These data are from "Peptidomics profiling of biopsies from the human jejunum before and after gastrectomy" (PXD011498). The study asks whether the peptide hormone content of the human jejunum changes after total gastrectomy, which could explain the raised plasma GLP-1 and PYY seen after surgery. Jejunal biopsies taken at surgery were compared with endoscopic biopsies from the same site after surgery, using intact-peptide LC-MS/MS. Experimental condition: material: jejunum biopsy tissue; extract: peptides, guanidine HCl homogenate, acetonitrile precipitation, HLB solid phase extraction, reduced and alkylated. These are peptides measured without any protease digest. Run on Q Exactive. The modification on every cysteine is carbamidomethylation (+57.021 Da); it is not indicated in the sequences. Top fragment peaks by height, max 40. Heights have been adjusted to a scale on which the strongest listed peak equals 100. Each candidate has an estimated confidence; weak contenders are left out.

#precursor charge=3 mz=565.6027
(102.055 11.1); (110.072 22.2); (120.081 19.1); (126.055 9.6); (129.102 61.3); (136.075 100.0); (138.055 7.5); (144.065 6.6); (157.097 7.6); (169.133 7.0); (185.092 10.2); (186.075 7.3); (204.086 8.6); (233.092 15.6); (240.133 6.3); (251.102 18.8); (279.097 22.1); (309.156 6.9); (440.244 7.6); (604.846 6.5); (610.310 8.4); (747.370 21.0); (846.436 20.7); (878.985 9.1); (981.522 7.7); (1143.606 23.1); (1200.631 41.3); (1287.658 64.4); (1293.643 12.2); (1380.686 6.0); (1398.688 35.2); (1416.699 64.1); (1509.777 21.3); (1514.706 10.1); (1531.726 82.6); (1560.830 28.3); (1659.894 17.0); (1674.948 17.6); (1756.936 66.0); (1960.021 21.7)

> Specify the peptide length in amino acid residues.
It has 14 residues.

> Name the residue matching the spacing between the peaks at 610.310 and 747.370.
The observed gap, 137.060, agrees with the residue mass of histidine (H), 137.059.

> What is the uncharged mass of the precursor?
First m/z − 1.00728, then × 3: 1693.786 Da.

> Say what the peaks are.
y_4 at 610.310, y_5 +H at 747.370, y_6 +V at 846.436, y_9 +PSI at 1143.606, y_10 +G at 1200.631, y_11 +S at 1287.658, y_12 +E at 1416.699, y_13 +D at 1531.726, b_2 +YD at 279.097, y_12-H2O at 1398.688, y_13-NH3 at 1514.706, a_2 at 251.102, PS-CO internal at 157.097, PS internal at 185.092, immonium E at 102.055, immonium H at 110.072, immonium F at 120.081, immonium Y at 136.075

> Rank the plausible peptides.
YDESGPSIVHRKCF (confidence 99%)